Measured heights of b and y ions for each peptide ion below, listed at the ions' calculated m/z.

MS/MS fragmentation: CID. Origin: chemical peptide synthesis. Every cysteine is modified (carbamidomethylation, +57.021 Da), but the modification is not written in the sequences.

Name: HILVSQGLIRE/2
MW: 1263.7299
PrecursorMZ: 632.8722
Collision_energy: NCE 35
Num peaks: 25
251.150 34 b2
294.179 1 y5++
304.162 5 y2
358.208 1 y6++
364.234 8 b3
368.211 1 b7++
417.246 5 y3
451.259 1 y8++
463.303 13 b4
481.295 1 b9++
530.330 2 y4
550.335 4 b5
559.346 29 b10++
564.343 1 y10++
587.351 9 y5
678.393 3 b6
715.410 5 y6
735.415 1 b7
802.442 32 y7
848.499 4 b8
901.510 28 y8
961.583 5 b9
1014.594 100 y9
1117.684 1 b10
1127.678 7 y10

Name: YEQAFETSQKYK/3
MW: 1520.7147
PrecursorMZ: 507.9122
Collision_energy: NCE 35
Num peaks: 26
147.113 1 y1
293.113 19 b2
310.176 2 y2
327.184 1 y5++
377.708 7 y6++
421.172 4 b3
438.271 1 y3
442.230 3 y7++
492.209 2 b4
515.764 3 y8++
551.282 16 y9++
566.330 1 y4
606.780 34 b10++
615.312 100 y10++
639.277 1 b5
653.362 2 y5
679.833 25 y11++
754.409 3 y6
768.320 2 b6
869.368 1 b7
883.452 1 y7
956.400 1 b8
1030.520 1 y8
1084.458 1 b9
1101.557 1 y9
1212.553 1 b10

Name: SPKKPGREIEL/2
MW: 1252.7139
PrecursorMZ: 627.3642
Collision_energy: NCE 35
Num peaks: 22
185.092 1 b2
298.182 2 b6++
313.187 9 b3
374.229 1 y3
376.232 1 b7++
407.227 2 y7++
440.754 12 b8++
441.282 12 b4
471.274 16 y8++
497.296 11 b9++
503.271 2 y4
535.322 59 y9++
538.335 5 b5
561.817 62 b10++
583.848 17 y10++
659.372 3 y5
716.394 8 y6
813.446 100 y7
880.500 1 b8
941.541 28 y8
993.584 2 b9
1069.636 3 y9

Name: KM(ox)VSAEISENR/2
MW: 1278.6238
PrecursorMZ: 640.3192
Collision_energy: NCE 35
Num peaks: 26
267.141 1 b5++
276.138 13 b2
289.162 29 y2
374.185 1 y6++
375.206 12 b3
388.205 1 b7++
418.204 10 y3
453.220 2 y8++
462.238 6 b4
496.242 1 b9++
502.754 1 y9++
505.237 48 y4
533.275 6 b5
553.263 3 b10++
576.272 36 y10++
618.321 57 y5
662.318 11 b6
747.363 42 y6
775.402 18 b7
818.400 38 y7
862.434 4 b8
905.432 95 y8
991.477 22 b9
1004.501 100 y9
1105.519 7 b10
1151.536 87 y10

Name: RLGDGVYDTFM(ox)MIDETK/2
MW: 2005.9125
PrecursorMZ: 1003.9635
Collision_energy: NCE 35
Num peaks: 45
327.214 3 b3
377.203 9 y3
438.714 1 b8++
442.241 88 b4
489.238 2 b9++
492.230 16 y4
499.262 2 b5
515.733 1 y8++
562.772 2 b10++
566.257 1 y9++
598.331 11 b6
605.314 8 y5
623.770 2 y10++
636.290 6 b11++
701.810 6 b12++
705.302 2 y11++
736.355 7 y6
758.352 5 b13++
761.394 17 b7
783.347 6 y13++
815.866 3 b14++
840.860 4 y14++
869.371 12 y15++
876.421 100 b8
880.387 5 b15++
883.390 8 y7
925.913 2 y16++
930.911 14 b16++
977.469 16 b9
1030.458 4 y8
1124.537 22 b10
1131.506 58 y9
1246.533 9 y10
1271.573 7 b11
1402.613 13 b12
1409.596 7 y11
1508.665 1 y12
1515.697 22 b13
1565.686 66 y13
1630.724 24 b14
1680.713 1 y14
1737.735 3 y15
1759.767 21 b15
1850.819 1 y16
1860.814 5 b16